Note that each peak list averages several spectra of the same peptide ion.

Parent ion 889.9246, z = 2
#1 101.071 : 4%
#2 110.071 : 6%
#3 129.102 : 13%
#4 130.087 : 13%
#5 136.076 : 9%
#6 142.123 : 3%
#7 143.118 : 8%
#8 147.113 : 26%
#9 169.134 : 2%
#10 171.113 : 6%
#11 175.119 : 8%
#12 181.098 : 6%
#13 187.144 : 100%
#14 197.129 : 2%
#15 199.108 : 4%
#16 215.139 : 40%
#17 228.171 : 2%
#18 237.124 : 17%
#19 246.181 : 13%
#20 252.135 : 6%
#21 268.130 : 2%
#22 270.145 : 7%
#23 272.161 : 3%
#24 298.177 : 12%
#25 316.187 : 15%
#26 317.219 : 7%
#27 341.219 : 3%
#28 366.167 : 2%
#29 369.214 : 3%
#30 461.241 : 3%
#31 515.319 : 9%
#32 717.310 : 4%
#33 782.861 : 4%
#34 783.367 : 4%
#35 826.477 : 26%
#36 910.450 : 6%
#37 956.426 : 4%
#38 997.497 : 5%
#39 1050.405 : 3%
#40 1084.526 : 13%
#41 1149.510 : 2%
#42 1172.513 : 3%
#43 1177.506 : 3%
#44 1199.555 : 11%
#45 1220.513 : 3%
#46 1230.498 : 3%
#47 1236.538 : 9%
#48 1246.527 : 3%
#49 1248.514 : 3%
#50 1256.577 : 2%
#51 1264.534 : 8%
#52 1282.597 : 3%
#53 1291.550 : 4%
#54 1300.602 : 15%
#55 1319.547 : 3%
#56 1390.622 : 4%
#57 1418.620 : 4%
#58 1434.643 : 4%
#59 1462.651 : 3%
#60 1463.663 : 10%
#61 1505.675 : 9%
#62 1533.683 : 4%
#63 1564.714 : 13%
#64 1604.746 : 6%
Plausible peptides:
1) TITYTDSSGAASSPTAVK, carrying a sodium ion in place of a proton (+21.982 Da) at an undetermined site [99%]
Organism: Escherichia coli
Peak labels:
#1 101.071 : 4% <unknown>
#2 110.071 : 6% <unknown>
#3 129.102 : 13% <y1-H2O+>
#4 130.087 : 13% <y1-NH3+>
#5 136.076 : 9% <imm. Y>
#6 142.123 : 3% <unknown>
#7 143.118 : 8% <int. AV-CO>
#8 147.113 : 26% <y1+>
#9 169.134 : 2% <unknown>
#10 171.113 : 6% <int. AV>
#11 175.119 : 8% <unknown>
#12 181.098 : 6% <int. PT-H2O>
#13 187.144 : 100% <a2+>
#14 197.129 : 2% <b2-H2O+>
#15 199.108 : 4% <int. PT>
#16 215.139 : 40% <b2+>
#17 228.171 : 2% <y2-H2O+>
#18 237.124 : 17% <unknown>
#19 246.181 : 13% <y2+>
#20 252.135 : 6% <int. PTA-H2O>
#21 268.130 : 2% <unknown>
#22 270.145 : 7% <int. PTA>
#23 272.161 : 3% <int. TAV>
#24 298.177 : 12% <b3-H2O+>
#25 316.187 : 15% <b3+>
#26 317.219 : 7% <y3+>
#27 341.219 : 3% <unknown>
#28 366.167 : 2% <int. TYT>
#29 369.214 : 3% <int. PTAV>
#30 461.241 : 3% <b4-H2O+>
#31 515.319 : 9% <y5+>
#32 717.310 : 4% <b6+>
#33 782.861 : 4% <y16++>
#34 783.367 : 4% <y16++ 13C>
#35 826.477 : 26% <unknown>
#36 910.450 : 6% <unknown>
#37 956.426 : 4% <unknown>
#38 997.497 : 5% <unknown>
#39 1050.405 : 3% <unknown>
#40 1084.526 : 13% <unknown>
#41 1149.510 : 2% <a12+>
#42 1172.513 : 3% <unknown>
#43 1177.506 : 3% <b12+>
#44 1199.555 : 11% <y13+>
#45 1220.513 : 3% <unknown>
#46 1230.498 : 3% <unknown>
#47 1236.538 : 9% <a13+>
#48 1246.527 : 3% <b13-H2O+>
#49 1248.514 : 3% <unknown>
#50 1256.577 : 2% <unknown>
#51 1264.534 : 8% <b13+>
#52 1282.597 : 3% <y14-H2O+>
#53 1291.550 : 4% <unknown>
#54 1300.602 : 15% <y14+>
#55 1319.547 : 3% <unknown>
#56 1390.622 : 4% <unknown>
#57 1418.620 : 4% <unknown>
#58 1434.643 : 4% <unknown>
#59 1462.651 : 3% <unknown>
#60 1463.663 : 10% <y15+>
#61 1505.675 : 9% <a16+>
#62 1533.683 : 4% <b16+>
#63 1564.714 : 13% <y16+>
#64 1604.746 : 6% <unknown>

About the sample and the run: Species of origin: Escherichia coli. MS2 fragmentation method: HCD.